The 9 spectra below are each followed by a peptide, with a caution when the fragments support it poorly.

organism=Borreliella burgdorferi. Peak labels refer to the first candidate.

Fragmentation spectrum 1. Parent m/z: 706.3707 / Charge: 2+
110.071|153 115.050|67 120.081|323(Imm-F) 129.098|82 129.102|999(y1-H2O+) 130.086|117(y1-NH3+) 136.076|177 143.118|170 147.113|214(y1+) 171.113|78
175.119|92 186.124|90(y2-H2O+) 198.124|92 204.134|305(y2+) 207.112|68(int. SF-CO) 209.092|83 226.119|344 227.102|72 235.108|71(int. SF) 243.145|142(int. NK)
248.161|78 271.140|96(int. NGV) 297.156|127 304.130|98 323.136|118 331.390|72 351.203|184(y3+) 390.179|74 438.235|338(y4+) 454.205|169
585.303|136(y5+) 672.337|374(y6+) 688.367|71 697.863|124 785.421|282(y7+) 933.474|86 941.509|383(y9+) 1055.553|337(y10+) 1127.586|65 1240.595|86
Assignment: [Acetyl]-ANKNGVISFSFGK picked at isotope +1
Certainty: medium, 75%
Could also be: [Acetyl]-AN[Deamidated]KNGVISFSFGK, very low, 15%
The 1 Da shift has two readings: isotope or deamidation.

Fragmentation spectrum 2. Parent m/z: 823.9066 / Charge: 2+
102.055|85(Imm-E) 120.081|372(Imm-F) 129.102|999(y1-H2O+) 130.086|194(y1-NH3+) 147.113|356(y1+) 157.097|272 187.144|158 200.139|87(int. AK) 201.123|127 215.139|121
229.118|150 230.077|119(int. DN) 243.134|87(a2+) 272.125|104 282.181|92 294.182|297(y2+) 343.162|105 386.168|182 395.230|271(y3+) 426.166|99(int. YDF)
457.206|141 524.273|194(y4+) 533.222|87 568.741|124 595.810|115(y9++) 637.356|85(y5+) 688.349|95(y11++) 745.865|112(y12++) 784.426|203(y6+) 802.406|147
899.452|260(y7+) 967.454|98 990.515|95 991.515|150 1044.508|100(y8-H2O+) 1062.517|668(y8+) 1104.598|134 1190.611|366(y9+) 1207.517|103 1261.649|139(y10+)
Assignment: [Acetyl]-IDNAKYDFLETFK picked at isotope +1
Certainty: medium, 70%
Could also be: [Acetyl]-IDN[Deamidated]AKYDFLETFK, very low, 20%
The 1 Da shift has two readings: isotope or deamidation.

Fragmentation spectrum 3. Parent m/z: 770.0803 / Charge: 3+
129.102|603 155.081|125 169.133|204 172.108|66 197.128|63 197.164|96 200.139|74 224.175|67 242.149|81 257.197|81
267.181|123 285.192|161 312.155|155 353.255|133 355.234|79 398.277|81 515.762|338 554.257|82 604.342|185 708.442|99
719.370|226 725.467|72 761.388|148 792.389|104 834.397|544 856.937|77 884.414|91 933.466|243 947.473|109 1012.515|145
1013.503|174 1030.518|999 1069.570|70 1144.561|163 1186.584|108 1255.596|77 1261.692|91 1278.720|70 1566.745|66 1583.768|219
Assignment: not identified

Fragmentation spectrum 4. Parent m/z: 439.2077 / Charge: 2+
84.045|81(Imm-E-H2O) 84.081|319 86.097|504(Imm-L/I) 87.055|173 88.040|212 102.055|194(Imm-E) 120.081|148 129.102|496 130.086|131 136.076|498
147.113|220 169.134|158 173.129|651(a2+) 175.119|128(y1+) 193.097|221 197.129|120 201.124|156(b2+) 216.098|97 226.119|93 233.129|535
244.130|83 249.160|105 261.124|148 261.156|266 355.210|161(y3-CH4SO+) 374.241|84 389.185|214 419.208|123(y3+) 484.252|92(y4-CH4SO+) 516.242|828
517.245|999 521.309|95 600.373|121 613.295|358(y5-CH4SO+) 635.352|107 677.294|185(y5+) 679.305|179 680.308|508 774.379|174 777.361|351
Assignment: SLEEPM[Oxidation]R
Certainty: high, 99%
Share of listed intensity explained: 26%
Bonds covered: 3 of 6

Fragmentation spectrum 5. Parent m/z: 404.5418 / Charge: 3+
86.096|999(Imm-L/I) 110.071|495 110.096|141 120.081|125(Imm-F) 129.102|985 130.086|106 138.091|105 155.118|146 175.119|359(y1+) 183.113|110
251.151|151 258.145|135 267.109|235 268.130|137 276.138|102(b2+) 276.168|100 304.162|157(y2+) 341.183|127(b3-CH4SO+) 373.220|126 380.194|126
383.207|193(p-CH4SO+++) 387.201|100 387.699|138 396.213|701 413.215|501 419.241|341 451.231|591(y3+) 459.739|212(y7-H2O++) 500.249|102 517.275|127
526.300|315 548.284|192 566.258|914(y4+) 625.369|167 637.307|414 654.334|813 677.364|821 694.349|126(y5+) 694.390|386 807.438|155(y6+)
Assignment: M[Oxidation]KEIKDFER
Certainty: high, 99%
Share of listed intensity explained: 33%
Bonds covered: 7 of 8

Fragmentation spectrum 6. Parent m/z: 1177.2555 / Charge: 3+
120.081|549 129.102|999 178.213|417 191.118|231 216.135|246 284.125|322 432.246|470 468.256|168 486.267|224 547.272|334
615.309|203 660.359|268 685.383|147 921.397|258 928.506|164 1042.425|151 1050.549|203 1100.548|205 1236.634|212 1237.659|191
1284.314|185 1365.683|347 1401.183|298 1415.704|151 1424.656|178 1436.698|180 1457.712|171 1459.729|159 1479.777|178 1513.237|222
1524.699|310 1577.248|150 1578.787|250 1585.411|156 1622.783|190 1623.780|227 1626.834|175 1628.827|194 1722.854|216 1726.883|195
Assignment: unidentified

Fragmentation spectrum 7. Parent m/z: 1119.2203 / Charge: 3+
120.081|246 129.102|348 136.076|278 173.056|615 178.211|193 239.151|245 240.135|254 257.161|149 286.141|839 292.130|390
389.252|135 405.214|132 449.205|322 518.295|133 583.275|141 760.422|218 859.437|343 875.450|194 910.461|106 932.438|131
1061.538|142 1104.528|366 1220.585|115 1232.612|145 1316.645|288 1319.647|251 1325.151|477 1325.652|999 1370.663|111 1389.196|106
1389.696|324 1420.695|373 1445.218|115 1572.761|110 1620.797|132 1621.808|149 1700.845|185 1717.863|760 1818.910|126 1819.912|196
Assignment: not identified

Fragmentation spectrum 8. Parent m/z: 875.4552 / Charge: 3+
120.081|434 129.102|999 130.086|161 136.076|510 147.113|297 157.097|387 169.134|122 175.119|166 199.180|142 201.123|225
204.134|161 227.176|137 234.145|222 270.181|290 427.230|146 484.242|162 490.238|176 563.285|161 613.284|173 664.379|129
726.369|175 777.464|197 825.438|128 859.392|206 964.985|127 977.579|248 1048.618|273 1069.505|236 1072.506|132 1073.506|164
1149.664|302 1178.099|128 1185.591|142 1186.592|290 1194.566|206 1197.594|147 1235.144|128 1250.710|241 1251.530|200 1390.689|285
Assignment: no reliable match

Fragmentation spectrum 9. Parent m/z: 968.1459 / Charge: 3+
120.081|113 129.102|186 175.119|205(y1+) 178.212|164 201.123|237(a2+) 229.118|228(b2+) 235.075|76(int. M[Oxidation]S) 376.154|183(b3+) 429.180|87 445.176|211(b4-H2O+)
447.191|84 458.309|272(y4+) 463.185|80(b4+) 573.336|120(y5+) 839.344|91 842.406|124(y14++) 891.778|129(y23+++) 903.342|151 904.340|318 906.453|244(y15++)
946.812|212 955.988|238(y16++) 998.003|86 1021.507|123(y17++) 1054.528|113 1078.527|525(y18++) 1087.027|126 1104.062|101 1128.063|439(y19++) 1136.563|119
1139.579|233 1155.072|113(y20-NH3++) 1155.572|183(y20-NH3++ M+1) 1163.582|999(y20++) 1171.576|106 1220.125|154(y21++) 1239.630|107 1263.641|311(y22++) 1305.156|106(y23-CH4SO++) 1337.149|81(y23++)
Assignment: DLM[Oxidation]SIAVNMVKEEMYSTVRDDALVR picked at isotope +1
Certainty: high, 99%
Share of listed intensity explained: 69%
Bonds covered: 13 of 24